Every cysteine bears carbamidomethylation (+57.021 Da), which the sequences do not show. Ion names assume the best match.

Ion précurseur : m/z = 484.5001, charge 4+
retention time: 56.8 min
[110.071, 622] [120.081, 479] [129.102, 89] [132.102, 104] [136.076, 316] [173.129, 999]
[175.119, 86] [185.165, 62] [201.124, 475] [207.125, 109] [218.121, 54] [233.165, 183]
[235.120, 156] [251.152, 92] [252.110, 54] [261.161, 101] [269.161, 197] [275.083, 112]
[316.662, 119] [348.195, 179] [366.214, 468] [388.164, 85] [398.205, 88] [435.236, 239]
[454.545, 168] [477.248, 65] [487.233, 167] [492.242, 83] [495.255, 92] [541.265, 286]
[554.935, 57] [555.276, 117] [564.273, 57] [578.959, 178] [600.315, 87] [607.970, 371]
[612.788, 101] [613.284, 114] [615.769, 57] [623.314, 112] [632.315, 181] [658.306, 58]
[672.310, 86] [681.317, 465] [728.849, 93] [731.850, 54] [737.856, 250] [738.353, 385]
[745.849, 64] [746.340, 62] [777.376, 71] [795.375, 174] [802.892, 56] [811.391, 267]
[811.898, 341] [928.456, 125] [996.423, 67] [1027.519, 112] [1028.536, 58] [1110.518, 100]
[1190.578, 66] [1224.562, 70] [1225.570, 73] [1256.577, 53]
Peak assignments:
m/z 132.102: y1
m/z 269.161: y2
m/z 366.214: y3
m/z 495.255: y4
m/z 632.315: y5
m/z 316.662: y5(2+)
m/z 795.375: y6
m/z 1110.518: y9
m/z 1224.562: y10
m/z 612.788: y10(2+)
m/z 681.317: y11(2+)
m/z 454.545: y11(3+)
m/z 737.856: y12(2+)
m/z 492.242: y12(3+)
m/z 811.391: y13(2+)
m/z 541.265: y13(3+)
m/z 578.959: y14(3+)
m/z 607.970: y15(3+)
m/z 201.124: b2
m/z 251.152: y2-18
m/z 477.248: y4-18
m/z 777.376: y6-18
m/z 672.310: y11-18(2+)
m/z 728.849: y12-18(2+)
m/z 173.129: a2
m/z 207.125: int PH-28
m/z 233.165: int LF-28
m/z 235.120: int PH
m/z 252.110: int HN
m/z 261.161: int LF
m/z 348.195: int SLF
m/z 110.071: imm H
m/z 120.081: imm F
m/z 136.076: imm Y
m/z 738.353: y12(2+) 13C
m/z 811.898: y13(2+) 13C
m/z 1225.570: y10 13C
Peptide candidates:
  ISLFLHNSEVYHEPHI (near certain)
Monoisotopic mass: 1933.9686 Da; Share of listed intensity explained: 78%; From protein: Multifunctional procollagen lysine hydroxylase and glycosyltransferase LH3 (Plod3, Q9R0E1); Residues: 331-346; Organism: Mus musculus; Precursor neutral mass: 1933.971 Da; Order not fixed by the main ion series: S8-V10

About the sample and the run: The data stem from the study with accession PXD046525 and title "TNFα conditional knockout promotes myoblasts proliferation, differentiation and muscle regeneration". Taxonomy: Mus musculus. Sample conditions: material: primary myoblasts; genotype: floxed control (Tnf flox); time: 2 days differentiation; extract: nuclear protein fraction. Proteins were digested with trypsin. Spectra were recorded on Orbitrap Exploris 480 using HCD fragmentation.